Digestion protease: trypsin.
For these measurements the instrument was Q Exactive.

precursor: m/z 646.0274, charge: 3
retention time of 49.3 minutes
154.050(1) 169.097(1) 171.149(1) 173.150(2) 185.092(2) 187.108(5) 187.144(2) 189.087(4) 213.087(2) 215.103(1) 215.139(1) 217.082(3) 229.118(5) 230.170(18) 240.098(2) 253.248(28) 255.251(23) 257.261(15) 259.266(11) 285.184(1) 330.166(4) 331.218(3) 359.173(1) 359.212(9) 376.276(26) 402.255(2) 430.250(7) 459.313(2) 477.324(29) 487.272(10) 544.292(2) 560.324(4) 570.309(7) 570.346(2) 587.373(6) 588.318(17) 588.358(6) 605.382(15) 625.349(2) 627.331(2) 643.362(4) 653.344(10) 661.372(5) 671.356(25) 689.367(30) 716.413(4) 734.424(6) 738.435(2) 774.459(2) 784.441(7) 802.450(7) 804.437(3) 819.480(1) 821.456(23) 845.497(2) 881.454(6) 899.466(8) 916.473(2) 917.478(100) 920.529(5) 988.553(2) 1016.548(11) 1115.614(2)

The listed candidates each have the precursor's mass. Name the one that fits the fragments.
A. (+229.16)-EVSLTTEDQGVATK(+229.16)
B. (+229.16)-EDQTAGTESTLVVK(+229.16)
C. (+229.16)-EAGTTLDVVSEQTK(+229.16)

Option C, (+229.16)-EAGTTLDVVSEQTK(+229.16).

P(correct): 0.99
Fragment ions: 376.276 = y1 +K(+229.16) | 477.324 = y2 +T | 605.382 = y3 +Q | 734.424 = y4 +E | 821.456 = y5 +S | 920.529 = y6 +V | 359.212 = b1 +(+229.16)-E | 430.250 = b2 +A | 487.272 = b3 +G | 588.318 = b4 +T | 689.367 = b5 +T | 802.450 = b6 +L | 917.478 = b7 +D | 1016.548 = b8 +V | 1115.614 = b9 +V | 459.313 = y2-H2O | 587.373 = y3-H2O | 588.358 = y3-NH3 | 716.413 = y4-H2O | 804.437 = y5-NH3 | 570.309 = b4-H2O | 671.356 = b5-H2O | 784.441 = b6-H2O | 899.466 = b7-H2O | 331.218 = a1 | 402.255 = a2 | 560.324 = a4 | 661.372 = a5 | 774.459 = a6 | 988.553 = a8 | 169.097 = internal VS-H2O | 187.108 = internal VS | 187.144 = internal TL-CO | 189.087 = internal SE-CO | 215.103 = internal DV | 215.139 = internal TL | 217.082 = internal SE | 229.118 = internal LD | 330.166 = internal TLD | 230.170 = tag ion